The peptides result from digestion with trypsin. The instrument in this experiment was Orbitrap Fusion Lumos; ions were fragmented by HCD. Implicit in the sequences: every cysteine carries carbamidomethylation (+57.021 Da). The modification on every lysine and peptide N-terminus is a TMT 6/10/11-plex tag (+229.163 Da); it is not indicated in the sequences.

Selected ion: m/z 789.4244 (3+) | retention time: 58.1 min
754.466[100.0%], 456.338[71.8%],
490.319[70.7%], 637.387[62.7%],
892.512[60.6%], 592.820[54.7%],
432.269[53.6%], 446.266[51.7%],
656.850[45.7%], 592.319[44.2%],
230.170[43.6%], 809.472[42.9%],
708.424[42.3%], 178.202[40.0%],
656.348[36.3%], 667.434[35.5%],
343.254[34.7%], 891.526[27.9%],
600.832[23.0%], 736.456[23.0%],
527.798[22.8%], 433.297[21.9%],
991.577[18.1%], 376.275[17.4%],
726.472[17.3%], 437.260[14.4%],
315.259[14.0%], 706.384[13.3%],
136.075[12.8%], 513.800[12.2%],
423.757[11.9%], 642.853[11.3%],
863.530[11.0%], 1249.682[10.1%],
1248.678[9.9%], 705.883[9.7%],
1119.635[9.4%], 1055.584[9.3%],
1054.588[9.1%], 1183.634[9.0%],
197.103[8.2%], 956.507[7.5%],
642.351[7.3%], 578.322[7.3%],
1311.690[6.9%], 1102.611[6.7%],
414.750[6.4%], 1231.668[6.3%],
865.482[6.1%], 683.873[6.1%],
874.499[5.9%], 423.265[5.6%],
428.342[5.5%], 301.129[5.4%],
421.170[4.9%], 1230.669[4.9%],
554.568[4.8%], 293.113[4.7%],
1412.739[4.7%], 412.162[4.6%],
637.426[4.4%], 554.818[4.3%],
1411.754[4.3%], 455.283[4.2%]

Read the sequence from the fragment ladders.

Neutral mass 2365.251 Da (precursor m/z 789.4244, 3+).

y ions: C-terminus first, starting mass water plus a proton (19.018):
y1 376.275: +357.257 = K(+229.16)
y2 433.297: +57.022 = G
y3 490.319: +57.022 = G
y4 637.387: +147.068 = F
y5 708.424: +71.037 = A
y6 809.472: +101.048 = T
y7 956.507: +147.035 = M(+15.99)
y8 1055.584: +99.077 = V
MH+ exceeds the last y ion by 1310.67, corresponding to an unread stretch

b ladder, starting at 1.007 for a proton, read from the N-terminus:
b1 343.254: +342.247 = L/I with the terminal +229.16
b2 456.338: +113.084 = L/I
b4 667.434: +211.096 = a gap that fits N + P (order open)
b5 754.466: +87.032 = S
b6 891.526: +137.060 = H
b7 1054.588: +163.062 = Y
b8 1183.634: +129.046 = E
b9 1311.690: +128.056 = Q

These singly charged ions give only part of the sequence: LL(211.096 Da)SHYEQVM[Oxidation]TAFGGK. Mass does not tell L from I, so L stands for either.

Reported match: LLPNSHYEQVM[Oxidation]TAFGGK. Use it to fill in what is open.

PN accounts for the 211.096 gap (calc. 211.096).
Its calculated mass is 2365.251 Da, and the precursor gives 2365.251.

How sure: 99%
What each peak is: 136.075 is imm Y, 230.170 is tag ion, 293.113 is YE internal, 301.129 is HY internal, 315.259 is a(1), 343.254 is b(1), 376.275 is y(1), 421.170 is YEQ internal, 428.342 is a(2), 433.297 is y(2), 437.260 is b(6)-H2O++, 446.266 is b(6)++, 456.338 is b(2), 490.319 is y(3), 527.798 is b(7)++, 592.319 is b(8)++, 592.820 is b(8)++ isotope, 637.387 is y(4), 656.348 is b(9)++, 656.850 is b(9)++ isotope, 667.434 is b(4), 705.883 is b(10)++, 706.384 is b(10)++ isotope, 708.424 is y(5), 726.472 is a(5), 736.456 is b(5)-H2O, 754.466 is b(5), 809.472 is y(6), 863.530 is a(6), 874.499 is b(6)-NH3, 891.526 is b(6), 892.512 is y(7)-CH4SO, 956.507 is y(7), 991.577 is y(8)-CH4SO, 1054.588 is b(7), 1055.584 is y(8), 1119.635 is y(9)-CH4SO, 1183.634 is b(8), 1248.678 is y(10)-CH4SO, 1249.682 is y(10)-CH4SO isotope, 1311.690 is b(9)